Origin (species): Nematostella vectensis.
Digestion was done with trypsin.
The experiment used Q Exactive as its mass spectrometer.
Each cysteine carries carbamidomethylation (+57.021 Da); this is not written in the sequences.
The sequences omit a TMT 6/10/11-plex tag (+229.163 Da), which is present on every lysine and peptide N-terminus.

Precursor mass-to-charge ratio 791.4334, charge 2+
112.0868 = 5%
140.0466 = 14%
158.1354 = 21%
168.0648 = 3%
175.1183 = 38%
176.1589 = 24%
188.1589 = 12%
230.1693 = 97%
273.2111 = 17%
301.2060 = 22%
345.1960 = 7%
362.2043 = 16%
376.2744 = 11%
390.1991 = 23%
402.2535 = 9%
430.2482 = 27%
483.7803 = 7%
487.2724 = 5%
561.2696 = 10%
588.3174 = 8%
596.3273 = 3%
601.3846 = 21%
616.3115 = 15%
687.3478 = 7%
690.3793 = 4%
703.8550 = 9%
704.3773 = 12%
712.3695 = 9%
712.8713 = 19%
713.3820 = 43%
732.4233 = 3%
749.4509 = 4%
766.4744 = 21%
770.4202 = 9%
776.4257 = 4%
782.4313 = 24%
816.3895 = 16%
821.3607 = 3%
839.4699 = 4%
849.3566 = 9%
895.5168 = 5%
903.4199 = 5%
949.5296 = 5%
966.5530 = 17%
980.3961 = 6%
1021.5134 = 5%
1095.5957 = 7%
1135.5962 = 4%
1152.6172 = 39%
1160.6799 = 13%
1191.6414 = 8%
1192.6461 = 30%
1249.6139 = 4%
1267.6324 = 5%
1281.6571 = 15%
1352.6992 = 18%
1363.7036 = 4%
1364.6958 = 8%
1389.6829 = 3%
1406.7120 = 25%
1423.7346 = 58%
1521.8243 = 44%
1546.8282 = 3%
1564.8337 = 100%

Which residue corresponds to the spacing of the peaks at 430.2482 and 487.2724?
Spacing 57.0242 -> glycine (G), residue mass 57.0215.

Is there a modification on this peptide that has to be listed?
No modifications to list.

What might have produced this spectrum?
AEGEAESFKR, probability 0.99

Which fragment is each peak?
  230.1693 cleaved tag
  1152.6172 y(8)
  175.1183 y(1)
  430.2482 b(2)
  782.4313 p-H2O 2+
  301.2060 b(1)
  766.4744 y(4)
  273.2111 a(1)
  966.5530 y(6)
  816.3895 b(6)
  1281.6571 y(9)
  616.3115 b(4)
  704.3773 b(9) 2+
  402.2535 a(2)
  588.3174 a(4)
  1095.5957 y(7)
  687.3478 b(5)
  483.7803 y(6) 2+
  112.0868 R-NH3 immonium
  487.2724 b(3)
  895.5168 y(5)
  903.4199 b(7)
  949.5296 y(6)-NH3
  749.4509 y(4)-NH3
  1135.5962 y(8)-NH3

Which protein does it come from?
Tropomyosin (NEMVEDRAFT_v1g210012, A7SC63), residues 45 to 54.

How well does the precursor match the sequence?
Calculation gives m/z 791.4355, hence an error of -2.6 ppm.